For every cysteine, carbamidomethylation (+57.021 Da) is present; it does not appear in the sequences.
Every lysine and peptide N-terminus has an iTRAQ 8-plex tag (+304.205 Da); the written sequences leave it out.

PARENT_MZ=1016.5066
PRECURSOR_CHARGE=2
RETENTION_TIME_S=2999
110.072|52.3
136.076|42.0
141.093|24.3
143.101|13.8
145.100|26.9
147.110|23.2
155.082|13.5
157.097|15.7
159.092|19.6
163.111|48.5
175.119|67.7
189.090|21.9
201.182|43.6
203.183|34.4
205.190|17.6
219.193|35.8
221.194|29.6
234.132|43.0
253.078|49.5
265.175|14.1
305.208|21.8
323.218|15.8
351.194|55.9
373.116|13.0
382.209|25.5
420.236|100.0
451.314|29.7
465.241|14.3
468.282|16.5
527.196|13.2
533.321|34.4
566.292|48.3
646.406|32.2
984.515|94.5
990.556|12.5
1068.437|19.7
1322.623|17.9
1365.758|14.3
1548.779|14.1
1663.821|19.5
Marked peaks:
136.076	Imm-Y
175.119	y(1)
420.236	b(1)
533.321	b(2)
566.292	y(4)
646.406	b(3)
984.515	parent-CH4SO 2+
990.556	b(6)
1322.623	y(11)-CH4SO
1548.779	y(13)-CH4SO
Likeliest peptide: DLLSQELM(+15.99)TDYLDR (confidence 0.90)
Mods: oxidation on M8
Monoisotopic mass: 2031.0137 Da
Mass error: -7.4 ppm
Share of listed intensity explained: 37%
Order not shown by the fragments: S4-E6, L7-D10, Y11-D13

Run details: The sample originates from Penaeus vannamei. Recorded for this sample: material: hepatopancreas; treatment: white spot syndrome virus infection; time: 12 h post infection. Digestion: trypsin. Acquisition was done on Q Exactive HF.